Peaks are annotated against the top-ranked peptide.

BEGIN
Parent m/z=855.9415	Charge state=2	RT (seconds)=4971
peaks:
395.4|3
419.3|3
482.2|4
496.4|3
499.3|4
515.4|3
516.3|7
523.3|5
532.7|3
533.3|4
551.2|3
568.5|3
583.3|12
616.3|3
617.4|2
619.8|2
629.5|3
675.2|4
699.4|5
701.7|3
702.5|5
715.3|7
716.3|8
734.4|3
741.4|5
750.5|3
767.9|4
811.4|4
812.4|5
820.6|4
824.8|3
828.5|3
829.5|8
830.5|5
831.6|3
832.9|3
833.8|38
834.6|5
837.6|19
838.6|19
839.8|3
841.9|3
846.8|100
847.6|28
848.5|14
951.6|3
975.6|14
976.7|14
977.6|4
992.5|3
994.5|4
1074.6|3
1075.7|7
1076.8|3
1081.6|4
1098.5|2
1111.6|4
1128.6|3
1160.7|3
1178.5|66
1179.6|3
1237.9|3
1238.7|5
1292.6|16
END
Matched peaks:
395.4,y_3 +TFK
523.3,y_4 +K
750.5,y_6 +NL
715.3,b_7
1075.7,b_10 +DMN
583.3,b_6-H2O
812.4,b_8-H2O
846.8,precursor-H2O^2
1076.8,b_10 13C
Matches:
* LGSITENDMNLKTFK [90%]
Modified residues: none; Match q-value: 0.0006; Protein match: Transcription factor TFIIIB component B'' (BDP1, P46678); Residues: 176-190; Observed mass: 1709.868 Da

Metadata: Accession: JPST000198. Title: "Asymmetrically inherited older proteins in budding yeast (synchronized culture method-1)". The sample comes from Saccharomyces cerevisiae. Sample details: material: daughter cells; treatment: alpha-factor synchronization; time: one cell cycle after G1 release; fraction: fraction 11. Proteolysis: trypsin. Which instrument? LTQ Orbitrap. The fragment scans are low resolution (about ±0.5 m/z).